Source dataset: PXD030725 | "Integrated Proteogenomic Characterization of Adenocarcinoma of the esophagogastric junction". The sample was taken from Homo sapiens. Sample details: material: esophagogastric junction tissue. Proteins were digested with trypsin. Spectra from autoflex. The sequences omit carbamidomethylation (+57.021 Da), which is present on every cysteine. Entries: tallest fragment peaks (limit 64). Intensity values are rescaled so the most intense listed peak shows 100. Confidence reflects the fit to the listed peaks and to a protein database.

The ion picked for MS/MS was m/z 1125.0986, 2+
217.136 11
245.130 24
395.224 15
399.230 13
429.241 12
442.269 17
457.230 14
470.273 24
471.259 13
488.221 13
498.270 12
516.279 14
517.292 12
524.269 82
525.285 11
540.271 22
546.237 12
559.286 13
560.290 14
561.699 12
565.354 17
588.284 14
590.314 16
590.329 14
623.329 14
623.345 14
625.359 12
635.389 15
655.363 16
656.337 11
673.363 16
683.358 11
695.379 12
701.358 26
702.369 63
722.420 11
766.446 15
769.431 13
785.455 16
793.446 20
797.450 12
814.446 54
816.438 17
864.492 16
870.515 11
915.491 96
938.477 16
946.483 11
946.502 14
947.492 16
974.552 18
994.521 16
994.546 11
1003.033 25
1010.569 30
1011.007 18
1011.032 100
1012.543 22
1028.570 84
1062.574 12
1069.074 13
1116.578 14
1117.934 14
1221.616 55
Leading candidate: LMISAGQLTLPMEAGLVEFTK
Assignment confidence: 99%
Monoisotopic mass: 2248.1847 Da
Precursor mass error: -0.9 ppm
From protein: Lysophosphatidylcholine acyltransferase 2 (LPCAT2, Q7L5N7)
Location: 328-348
Observed mass: 2248.183 Da
Residues whose order the peaks leave open: L1-M2, S4-A5, G6-Q7, P11-E13, G15-L16, F19-K21
Peak labels: 217.136: a2, 245.130: b2, 395.224: y3, 498.270: b5-H2O, 516.279: b5, 524.269: y4, 623.345: y5, 673.363: a7, 683.358: b7-H2O, 701.358: b7, 793.446: y7, 814.446: b8, 864.492: y8, 915.491: b9, 946.502: y18++, 994.521: y19-NH3++, 1003.033: y19++, 1010.569: b10-H2O, 1028.570: b10, 1116.578: prec-NH3++, 1221.616: y11